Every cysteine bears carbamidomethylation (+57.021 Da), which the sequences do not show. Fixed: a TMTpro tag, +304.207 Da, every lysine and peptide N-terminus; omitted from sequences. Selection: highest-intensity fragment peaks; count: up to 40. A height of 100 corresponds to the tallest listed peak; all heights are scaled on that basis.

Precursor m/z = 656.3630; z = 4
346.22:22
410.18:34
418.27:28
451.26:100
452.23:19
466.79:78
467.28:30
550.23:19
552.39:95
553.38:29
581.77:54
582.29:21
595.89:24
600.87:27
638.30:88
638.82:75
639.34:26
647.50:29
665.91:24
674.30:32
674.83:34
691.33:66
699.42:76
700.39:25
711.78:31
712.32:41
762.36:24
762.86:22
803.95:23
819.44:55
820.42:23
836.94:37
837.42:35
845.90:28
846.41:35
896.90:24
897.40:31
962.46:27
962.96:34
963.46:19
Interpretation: ISGEQLDDLFTTWLFTK (prob. 99%)
PTMs: only the fixed ones | Theoretical neutral mass: 2621.4238 Da | Precursor error: -0.3 ppm | Explained intensity: 61% | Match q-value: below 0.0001 | From protein: Aminopeptidase N (KY5_5634, A0A291QGC1) | Residues: 442-458 | Protein's organism: Streptomyces formicae | Precursor neutral mass: 2621.423 Da
Peaks accounted for: b4++ at 346.22 | b1 at 418.27 | y1 at 451.26 | y1 M+1 at 452.23 | y6++ at 550.23 | y2 at 552.39 | y2 M+1 at 553.38 | b8++ at 581.77 | y7++ at 600.87 | b9++ at 638.30 | y8++ at 674.83 | b4 at 691.33 | y3 at 699.42 | y3 M+1 at 700.39 | b10++ at 712.32 | b11++ at 762.36 | b12-H2O++ at 803.95 | b5 at 819.44 | b5 M+1 at 820.42 | y11++ at 846.41 | b13-H2O++ at 896.90 | b14++ at 962.96

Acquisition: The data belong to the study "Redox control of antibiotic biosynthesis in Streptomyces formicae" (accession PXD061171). The sample comes from Streptomyces formicae. Proteins were digested with trypsin. Tandem mass spectra were obtained on Orbitrap Eclipse by means of CID fragmentation. Fragments were measured at unit resolution, so match them within 0.5 m/z.